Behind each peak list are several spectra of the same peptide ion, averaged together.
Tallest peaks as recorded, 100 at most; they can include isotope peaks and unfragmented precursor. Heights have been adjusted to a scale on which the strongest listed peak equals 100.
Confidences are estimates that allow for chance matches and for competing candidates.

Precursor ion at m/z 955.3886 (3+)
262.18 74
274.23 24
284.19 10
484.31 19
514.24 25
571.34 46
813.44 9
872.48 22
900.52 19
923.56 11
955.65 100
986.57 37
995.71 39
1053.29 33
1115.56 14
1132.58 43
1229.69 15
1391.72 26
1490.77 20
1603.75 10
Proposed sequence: VTGDEEEDGVDDLDNEFNWNGHDSR (prob. 0.90)
Calculated monoisotopic mass: 2863.1441 Da; Bond coverage: 7 of 24; Order taken from the database: V1-E7, G9-L13, D14-E16, F17-N20, H22-D23, S24-R25
Ions assigned: 262.18 = y2, 484.31 = b5-H2O, 514.24 = y4, 571.34 = y5, 986.57 = y17-H2O 2+, 995.71 = y17 2+, 1053.29 = y18 2+, 1115.56 = y9-NH3, 1132.58 = y9, 1490.77 = y12, 1603.75 = y13 or b15

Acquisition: The biological material was derived from Zea mays. Peptide fragmentation: HCD. Fragments were measured at unit resolution, so match them within 0.5 m/z.